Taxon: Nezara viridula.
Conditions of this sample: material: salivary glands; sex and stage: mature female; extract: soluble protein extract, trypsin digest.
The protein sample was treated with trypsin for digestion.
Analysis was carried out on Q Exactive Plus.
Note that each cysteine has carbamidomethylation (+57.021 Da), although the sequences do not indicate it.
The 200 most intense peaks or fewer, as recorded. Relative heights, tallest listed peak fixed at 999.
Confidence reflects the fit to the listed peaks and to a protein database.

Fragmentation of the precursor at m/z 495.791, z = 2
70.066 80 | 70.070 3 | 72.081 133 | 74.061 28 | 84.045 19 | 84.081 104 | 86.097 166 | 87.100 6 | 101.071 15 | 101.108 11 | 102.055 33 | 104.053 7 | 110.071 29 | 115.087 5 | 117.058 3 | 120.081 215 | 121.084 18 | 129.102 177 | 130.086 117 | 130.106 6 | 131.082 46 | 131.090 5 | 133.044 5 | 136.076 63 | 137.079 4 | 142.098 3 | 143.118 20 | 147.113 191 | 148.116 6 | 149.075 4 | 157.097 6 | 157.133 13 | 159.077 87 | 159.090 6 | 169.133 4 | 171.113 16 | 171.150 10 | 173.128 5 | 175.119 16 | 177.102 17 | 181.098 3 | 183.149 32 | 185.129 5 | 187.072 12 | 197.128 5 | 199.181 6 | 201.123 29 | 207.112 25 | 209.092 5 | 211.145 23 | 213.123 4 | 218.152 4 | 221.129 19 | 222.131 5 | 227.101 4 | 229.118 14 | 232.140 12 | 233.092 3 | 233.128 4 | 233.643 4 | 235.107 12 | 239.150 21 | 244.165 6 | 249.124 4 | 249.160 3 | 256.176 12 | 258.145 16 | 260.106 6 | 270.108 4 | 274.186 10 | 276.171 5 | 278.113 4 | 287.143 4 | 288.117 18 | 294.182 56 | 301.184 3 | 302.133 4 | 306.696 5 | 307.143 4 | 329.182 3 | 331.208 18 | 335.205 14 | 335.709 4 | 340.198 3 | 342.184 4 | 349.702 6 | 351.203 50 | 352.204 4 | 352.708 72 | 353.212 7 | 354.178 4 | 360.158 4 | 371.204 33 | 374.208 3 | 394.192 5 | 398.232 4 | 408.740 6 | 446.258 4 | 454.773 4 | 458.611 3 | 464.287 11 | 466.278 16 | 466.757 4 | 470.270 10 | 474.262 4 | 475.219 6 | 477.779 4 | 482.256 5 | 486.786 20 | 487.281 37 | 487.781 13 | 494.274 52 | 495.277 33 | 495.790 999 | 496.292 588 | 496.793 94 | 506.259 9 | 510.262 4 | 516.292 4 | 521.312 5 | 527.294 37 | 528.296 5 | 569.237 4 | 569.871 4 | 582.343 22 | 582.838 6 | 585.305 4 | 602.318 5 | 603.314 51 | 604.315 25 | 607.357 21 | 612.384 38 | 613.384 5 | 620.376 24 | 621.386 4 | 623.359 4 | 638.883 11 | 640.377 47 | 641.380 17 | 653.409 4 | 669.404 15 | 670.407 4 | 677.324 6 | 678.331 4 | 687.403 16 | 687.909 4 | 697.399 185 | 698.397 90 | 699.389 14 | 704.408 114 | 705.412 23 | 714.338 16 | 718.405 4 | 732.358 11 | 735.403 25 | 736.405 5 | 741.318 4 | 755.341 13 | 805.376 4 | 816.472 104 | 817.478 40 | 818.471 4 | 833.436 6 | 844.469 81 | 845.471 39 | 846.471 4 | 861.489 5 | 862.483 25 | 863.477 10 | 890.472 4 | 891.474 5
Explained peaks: 147.113 y1, 294.182 y2, 351.203 y3, 464.287 y4, 521.312 y5, 620.376 y6, 735.403 y7, 446.258 y8^2+, 256.176 b2, 371.204 b3, 470.270 b4, 527.294 b5, 640.377 b6, 697.399 b7, 844.469 b8, 129.102 y1-H2O, 130.086 y1-NH3, 276.171 y2-H2O, 239.150 b2-NH3, 354.178 b3-NH3, 510.262 b5-NH3, 340.198 b7-H2O^2+, 612.384 a6, 669.404 a7, 816.472 a8, 486.786 prec-H2O^2+, 487.281 prec-NH3^2+, 495.790 prec^2+, 143.118 GL-CO internal, 157.097 VG internal, 171.113 GL internal, 72.081 imm V, 84.081 imm K-NH3, 86.097 imm L/I, 101.108 imm K, 120.081 imm F, 87.100 imm L/I isotope, 121.084 imm F isotope, 130.106 y1-H2O isotope, 131.090 y1-NH3 isotope, 148.116 y1 isotope, 352.204 y3 isotope, 487.781 prec-NH3^2+ isotope, 496.292 prec^2+ isotope, 496.793 prec^2+ 2nd isotope, 528.296 b5 isotope, 613.384 a6 isotope, 641.380 b6 isotope, 670.407 a7 isotope, 698.397 b7 isotope, 736.405 y7 isotope, 817.478 a8 isotope, 845.471 b8 isotope, 846.471 b8 2nd isotope
Leading candidate: VRDVGLGFK
Conf.: near certain, 99%
Lower-ranked matches: none close
PTMs: none
Formula: C45H75N13O12
Calculated mass: 989.5658 Da
Intensity explained: 71%
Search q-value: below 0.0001
Protein match: Small ribosomal subunit protein uS17 (NEZAVI_LOCUS770, A0A9P0E3H3)
Species: Nezara viridula
Measured neutral mass: 989.567 Da
Residues whose order the peaks leave open: none
Likely co-fragmented peptide: SAVEPPFDK, charge 2, m/z 495.25; its peaks: 159.077 b2, 258.145 b3, 506.259 y4, 603.314 y5, 732.358 y6